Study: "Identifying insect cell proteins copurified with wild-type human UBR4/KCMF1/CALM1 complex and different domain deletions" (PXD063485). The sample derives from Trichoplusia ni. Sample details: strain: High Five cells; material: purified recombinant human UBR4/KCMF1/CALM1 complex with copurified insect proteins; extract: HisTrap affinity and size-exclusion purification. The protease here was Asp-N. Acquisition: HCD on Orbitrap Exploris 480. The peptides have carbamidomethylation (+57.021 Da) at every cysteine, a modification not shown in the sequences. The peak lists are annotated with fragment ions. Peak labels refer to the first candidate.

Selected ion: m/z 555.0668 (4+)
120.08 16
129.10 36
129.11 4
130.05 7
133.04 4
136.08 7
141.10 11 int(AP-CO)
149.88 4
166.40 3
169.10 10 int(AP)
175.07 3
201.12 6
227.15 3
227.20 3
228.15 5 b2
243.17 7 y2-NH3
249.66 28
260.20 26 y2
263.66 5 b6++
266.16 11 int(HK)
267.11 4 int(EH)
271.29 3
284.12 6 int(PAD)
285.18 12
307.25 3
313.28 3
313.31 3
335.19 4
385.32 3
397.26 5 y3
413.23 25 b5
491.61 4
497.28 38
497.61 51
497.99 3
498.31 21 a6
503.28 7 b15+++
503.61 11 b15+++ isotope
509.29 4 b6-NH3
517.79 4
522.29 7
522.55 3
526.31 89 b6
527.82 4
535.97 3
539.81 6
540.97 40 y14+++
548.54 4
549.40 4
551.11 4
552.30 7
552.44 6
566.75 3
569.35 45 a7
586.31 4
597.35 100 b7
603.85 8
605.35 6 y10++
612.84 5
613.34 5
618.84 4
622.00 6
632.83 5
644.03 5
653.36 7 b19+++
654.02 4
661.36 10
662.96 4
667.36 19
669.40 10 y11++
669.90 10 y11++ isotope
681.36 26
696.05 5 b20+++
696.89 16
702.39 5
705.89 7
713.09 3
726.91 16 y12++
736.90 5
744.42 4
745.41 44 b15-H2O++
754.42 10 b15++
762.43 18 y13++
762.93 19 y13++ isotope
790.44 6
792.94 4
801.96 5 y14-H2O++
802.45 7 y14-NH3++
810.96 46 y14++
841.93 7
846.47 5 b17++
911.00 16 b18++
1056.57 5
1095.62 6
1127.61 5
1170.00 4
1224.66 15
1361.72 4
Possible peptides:
1. ARGAGLAPADKTRLEALEHKL (very high, 99%)
Mods: none | Elemental formula: C96H165N31O29 | Calculated mass: 2216.2389 Da | Share of listed intensity explained: 56% | Bonds covered: 13 of 20 | From protein: Enhancer of mRNA-decapping protein 4 isoform X1 (LOC113501101, A0A7E5WB31) | Taxon: Trichoplusia ni | Observed mass: 2216.238 Da | Peptide ends: one end was not made by the enzyme | Order taken from the database: A1-R2, G3-G5, T12-E15, A16-L17